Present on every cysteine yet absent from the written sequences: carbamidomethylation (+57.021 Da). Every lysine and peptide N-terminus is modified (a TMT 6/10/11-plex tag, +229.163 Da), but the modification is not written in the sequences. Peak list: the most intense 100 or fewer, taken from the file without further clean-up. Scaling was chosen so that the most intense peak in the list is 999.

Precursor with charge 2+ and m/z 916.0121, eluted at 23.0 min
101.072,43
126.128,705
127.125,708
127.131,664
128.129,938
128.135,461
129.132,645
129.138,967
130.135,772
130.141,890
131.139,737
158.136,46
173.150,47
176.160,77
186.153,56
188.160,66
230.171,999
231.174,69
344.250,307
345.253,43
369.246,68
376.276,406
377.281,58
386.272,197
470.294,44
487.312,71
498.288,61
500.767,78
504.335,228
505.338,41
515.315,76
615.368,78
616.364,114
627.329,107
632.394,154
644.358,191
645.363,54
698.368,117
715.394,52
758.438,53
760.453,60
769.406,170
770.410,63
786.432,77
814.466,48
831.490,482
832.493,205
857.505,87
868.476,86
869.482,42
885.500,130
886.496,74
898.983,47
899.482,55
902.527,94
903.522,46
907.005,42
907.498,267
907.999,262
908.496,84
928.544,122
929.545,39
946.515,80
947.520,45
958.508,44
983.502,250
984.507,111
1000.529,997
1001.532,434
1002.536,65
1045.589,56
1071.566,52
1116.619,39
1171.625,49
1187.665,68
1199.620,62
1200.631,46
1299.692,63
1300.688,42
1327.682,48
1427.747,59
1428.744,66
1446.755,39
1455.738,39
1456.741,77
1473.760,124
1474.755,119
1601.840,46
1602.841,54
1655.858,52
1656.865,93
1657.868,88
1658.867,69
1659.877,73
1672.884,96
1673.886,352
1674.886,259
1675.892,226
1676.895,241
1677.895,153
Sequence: REEAAVDAQQQK
Estimated probability: 99%
PTMs: only the fixed ones
Monoisotopic mass: 1830.0001 Da
Explained intensity: 81%
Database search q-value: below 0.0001
Protein: Plectin (Plec, Q9QXS1)
Position in protein: 1549-1560
Organism: Mus musculus
Fragment matches: 101.072 (imm(Q)); 126.128 (reporter ion); 127.125 (reporter ion); 127.131 (reporter ion); 128.129 (reporter ion); 128.135 (reporter ion); 129.132 (reporter ion); 129.138 (reporter ion); 130.135 (reporter ion); 130.141 (reporter ion); 131.139 (reporter ion); 230.171 (intact tag); 231.174 (intact tag iso1); 376.276 (y1); 377.281 (y1 iso1); 386.272 (b1); 498.288 (b2-NH3); 500.767 (b7(2+)); 504.335 (y2); 505.338 (y2 iso1); 515.315 (b2); 615.368 (y3-NH3); 616.364 (a3); 627.329 (b3-NH3); 632.394 (y3); 644.358 (b3); 645.363 (b3 iso1); 698.368 (b4-NH3); 715.394 (b4); 758.438 (a5); 760.453 (y4); 769.406 (b5-NH3); 770.410 (b5-NH3 iso1); 786.432 (b5); 814.466 (y5-NH3); 831.490 (y5); 832.493 (y5 iso1); 857.505 (a6); 868.476 (b6-NH3); 869.482 (b6-NH3 iso1); 885.500 (b6); 907.005 (prec-H2O(2+)); 907.498 (prec-NH3(2+)); 907.999 (prec-NH3(2+) iso1); 908.496 (prec-NH3(2+) iso2); 946.515 (y6); 947.520 (y6 iso1); 983.502 (b7-NH3); 984.507 (b7-NH3 iso1); 1000.529 (b7); 1001.532 (b7 iso1); 1002.536 (b7 iso2); 1045.589 (y7); 1071.566 (b8); 1116.619 (y8); 1171.625 (a9); 1187.665 (y9); 1199.620 (b9); 1200.631 (b9 iso1); 1299.692 (a10); 1300.688 (a10 iso1); 1327.682 (b10); 1427.747 (y11-H2O); 1428.744 (y11-H2O iso1); 1455.738 (b11)

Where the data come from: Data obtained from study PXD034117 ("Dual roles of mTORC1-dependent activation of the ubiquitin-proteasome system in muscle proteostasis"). Organism(s): Mus musculus. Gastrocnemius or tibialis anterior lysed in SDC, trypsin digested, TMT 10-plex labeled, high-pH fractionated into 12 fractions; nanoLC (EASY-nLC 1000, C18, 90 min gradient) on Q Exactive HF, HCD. Experimental condition: material: skeletal muscle. The peptides come from proteins digested with trypsin. The measurements were made on Q Exactive HF.